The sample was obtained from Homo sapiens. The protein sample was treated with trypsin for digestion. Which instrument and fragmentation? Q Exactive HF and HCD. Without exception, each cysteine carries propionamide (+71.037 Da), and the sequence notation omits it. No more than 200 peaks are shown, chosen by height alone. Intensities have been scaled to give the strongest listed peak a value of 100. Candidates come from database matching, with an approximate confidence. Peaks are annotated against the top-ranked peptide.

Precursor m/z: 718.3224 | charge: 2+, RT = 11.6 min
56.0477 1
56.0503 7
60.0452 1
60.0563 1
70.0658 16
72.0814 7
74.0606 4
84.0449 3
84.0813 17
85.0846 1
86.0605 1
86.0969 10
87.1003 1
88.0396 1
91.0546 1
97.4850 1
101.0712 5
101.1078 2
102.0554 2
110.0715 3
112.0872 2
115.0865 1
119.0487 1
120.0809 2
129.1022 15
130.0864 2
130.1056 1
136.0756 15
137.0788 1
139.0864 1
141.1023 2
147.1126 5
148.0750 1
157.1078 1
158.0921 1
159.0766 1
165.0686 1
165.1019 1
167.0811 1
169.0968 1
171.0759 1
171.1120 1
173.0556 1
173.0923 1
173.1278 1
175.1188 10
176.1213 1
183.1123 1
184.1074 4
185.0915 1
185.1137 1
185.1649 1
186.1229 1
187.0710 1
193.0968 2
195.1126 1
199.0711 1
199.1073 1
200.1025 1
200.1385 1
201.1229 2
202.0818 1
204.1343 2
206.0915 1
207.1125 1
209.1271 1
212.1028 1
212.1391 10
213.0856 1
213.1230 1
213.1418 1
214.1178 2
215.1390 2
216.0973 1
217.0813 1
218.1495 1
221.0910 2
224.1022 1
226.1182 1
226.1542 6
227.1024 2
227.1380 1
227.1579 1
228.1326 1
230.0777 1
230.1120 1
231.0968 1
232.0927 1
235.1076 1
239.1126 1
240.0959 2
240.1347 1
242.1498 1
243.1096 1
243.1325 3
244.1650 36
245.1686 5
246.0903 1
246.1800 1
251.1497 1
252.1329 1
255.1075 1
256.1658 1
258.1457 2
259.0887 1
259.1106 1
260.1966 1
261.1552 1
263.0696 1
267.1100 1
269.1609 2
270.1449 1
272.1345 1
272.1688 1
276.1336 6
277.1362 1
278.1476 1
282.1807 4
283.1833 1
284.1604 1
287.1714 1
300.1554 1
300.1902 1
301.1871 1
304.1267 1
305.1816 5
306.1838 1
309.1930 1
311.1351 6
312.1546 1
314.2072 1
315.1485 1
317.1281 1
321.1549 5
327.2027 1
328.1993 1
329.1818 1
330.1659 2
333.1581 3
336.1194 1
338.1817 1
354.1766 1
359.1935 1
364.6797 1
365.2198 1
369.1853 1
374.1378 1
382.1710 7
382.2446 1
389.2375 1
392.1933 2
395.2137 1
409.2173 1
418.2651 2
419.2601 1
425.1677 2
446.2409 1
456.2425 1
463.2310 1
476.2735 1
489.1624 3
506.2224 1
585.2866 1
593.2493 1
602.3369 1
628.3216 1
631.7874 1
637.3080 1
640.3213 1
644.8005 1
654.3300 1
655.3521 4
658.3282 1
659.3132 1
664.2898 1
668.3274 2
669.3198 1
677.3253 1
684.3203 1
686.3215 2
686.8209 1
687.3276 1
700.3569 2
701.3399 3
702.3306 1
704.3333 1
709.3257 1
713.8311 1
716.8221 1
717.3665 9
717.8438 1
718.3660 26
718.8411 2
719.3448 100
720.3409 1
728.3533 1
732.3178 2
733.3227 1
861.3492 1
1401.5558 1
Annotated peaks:
147.1126,y1
244.1650,y2
359.1935,y3
506.2224,y4
732.3178,y6
644.8005,y11++
276.1336,b2
333.1581,b3
446.2409,b4
704.3333,b6
129.1022,y1-H2O
130.0864,y1-NH3
226.1542,y2-H2O
227.1380,y2-NH3
668.3274,y6-CH4SO
212.1391,b2-CH4SO
259.1106,b2-NH3
269.1609,b3-CH4SO
315.1485,b3-H2O
382.2446,b4-CH4SO
686.3215,b6-H2O
392.1933,b7-H2O++
709.3257,p-H2O++
300.1554,int GLE
374.1378,int PEM(+15.99)
489.1624,int PEM(+15.99)D
70.0658,immonium P
84.0449,immonium E-H2O
84.0813,immonium K-NH3
86.0969,immonium L/I
88.0396,immonium D
101.1078,immonium K
102.0554,immonium E
85.0846,immonium K-NH3 iso1
87.1003,immonium L/I iso1
130.1056,y1-H2O iso1
213.1418,b2-CH4SO iso1
227.1579,y2-H2O iso1
245.1686,y2 iso1
277.1362,b2 iso1
687.3276,b6-H2O iso1
733.3227,y6 iso1
Hits:
#1 M(+15.99)KGLEEPEM(+15.99)DPK [confident, 99%]
Chemical formula: C59H98N14O23S2; Bond coverage: 9 of 11; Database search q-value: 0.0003; Protein match: Heterogeneous nuclear ribonucleoprotein U-like protein 2 (HNRNPUL2, Q1KMD3); Taxon: Homo sapiens; Residues the ladder does not order: P7-E8